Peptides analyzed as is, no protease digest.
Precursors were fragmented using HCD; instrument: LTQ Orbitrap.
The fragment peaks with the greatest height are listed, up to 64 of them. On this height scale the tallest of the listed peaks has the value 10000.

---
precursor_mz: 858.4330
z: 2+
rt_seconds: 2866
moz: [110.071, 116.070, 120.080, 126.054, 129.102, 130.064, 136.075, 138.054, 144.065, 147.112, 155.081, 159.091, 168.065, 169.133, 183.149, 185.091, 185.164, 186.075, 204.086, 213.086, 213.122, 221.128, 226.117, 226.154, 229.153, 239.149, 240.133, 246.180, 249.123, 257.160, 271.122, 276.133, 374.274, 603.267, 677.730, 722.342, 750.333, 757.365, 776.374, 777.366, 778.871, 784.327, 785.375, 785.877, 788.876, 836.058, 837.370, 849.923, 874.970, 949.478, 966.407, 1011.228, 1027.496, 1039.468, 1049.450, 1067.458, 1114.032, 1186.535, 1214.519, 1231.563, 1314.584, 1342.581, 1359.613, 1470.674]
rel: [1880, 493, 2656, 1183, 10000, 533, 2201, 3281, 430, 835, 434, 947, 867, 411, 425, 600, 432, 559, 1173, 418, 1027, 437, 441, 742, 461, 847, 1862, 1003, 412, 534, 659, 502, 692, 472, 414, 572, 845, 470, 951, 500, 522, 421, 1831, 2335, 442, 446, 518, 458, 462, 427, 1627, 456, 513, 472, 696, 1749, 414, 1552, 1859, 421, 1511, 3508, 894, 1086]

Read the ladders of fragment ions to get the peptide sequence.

Precursor: m/z 858.4330; charge: 2+; neutral mass: 1714.851 Da.

With water plus a proton (19.018) as the starting point, the y ladder from the C-terminus reads:
y1 147.112: +128.094 = K
y2 246.180: +99.068 = V
y3 374.274: +128.094 = K
Step from the final y ion to the whole peptide (MH+): 1341.58 = a gap, not read here

b series, read from the N-terminus, starting from a proton (1.007):
b 603.267: +602.260 = a gap, not read here
b 750.333: +147.066 = F
b 837.370: +87.037 = S
b 966.407: +129.037 = E
b 1067.458: +101.051 = T
b 1214.519: +147.061 = F
b 1342.581: +128.062 = Q
b 1470.674: +128.093 = K
Mass difference, last b ion to MH+ minus H2O: 227.17 = a gap, perhaps K + V

Combined: [602.260 Da]FSETFQKVK. These steps give only the mass of each gap.

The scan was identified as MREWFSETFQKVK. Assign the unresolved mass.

602.260 = MREW (calculated 602.264)
The whole peptide comes to 1714.850 Da, against 1714.851 measured.

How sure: near certain, 99%
Peaks accounted for: 120.080 imm(F), 129.102 y1-H2O, 147.112 y1, 159.091 imm(W), 229.153 y2-NH3, 246.180 y2, 271.122 b2-NH3, 374.274 y3, 603.267 b4, 722.342 a5, 750.333 b5, 776.374 b12-H2O^2, 785.375 b12^2, 785.877 b12^2 M+1, 837.370 b6, 966.407 b7, 1049.450 b8-H2O, 1067.458 b8, 1186.535 a9, 1214.519 b9, 1314.584 a10, 1342.581 b10, 1470.674 b11